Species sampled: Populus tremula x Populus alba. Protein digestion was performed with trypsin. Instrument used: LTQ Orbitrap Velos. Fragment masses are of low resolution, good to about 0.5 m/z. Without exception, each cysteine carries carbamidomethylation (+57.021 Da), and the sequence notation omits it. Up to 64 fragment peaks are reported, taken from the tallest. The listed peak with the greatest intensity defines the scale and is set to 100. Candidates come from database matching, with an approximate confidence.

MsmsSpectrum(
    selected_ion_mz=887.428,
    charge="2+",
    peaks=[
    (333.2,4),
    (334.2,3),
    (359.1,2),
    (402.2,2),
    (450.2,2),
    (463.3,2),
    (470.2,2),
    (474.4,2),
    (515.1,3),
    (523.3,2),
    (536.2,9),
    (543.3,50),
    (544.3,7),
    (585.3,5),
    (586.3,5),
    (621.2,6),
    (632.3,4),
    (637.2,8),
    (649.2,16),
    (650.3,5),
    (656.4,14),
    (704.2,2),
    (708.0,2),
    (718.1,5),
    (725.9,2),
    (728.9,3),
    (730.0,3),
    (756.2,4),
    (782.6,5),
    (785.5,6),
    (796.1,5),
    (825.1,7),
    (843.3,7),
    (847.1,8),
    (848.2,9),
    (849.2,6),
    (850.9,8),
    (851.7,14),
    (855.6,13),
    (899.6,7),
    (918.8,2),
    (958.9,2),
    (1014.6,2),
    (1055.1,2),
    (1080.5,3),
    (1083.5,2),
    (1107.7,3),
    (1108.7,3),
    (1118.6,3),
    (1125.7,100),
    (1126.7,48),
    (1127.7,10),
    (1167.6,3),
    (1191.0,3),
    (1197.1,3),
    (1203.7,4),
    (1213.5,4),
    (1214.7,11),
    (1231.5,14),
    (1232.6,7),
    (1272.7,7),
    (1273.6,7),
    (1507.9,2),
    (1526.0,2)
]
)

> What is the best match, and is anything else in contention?
ISDWM[Oxidation]PENELPITGR (confident, 99%)

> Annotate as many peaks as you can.
y3: 333.2
y5: 543.3
y6: 656.4
y7: 785.5
y8: 899.6
y10: 1125.7
y11: 1272.7
y12^2: 730.0
b5: 649.2
b9: 1118.6
b10: 1231.5
b5-NH3: 632.3
b10-H2O: 1213.5
b10-NH3: 1214.7
a4: 474.4
a5: 621.2
y5 isotope: 544.3
b5 isotope: 650.3
y10 isotope: 1126.7
b10 isotope: 1232.6

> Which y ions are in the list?
y3, y5, y6, y7, y8, y10, y11 and y12.

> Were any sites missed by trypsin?
No site was missed.

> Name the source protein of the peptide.
Uncharacterized protein (D5086_016272, A0ACC4BUA3), residues 3637 to 3651.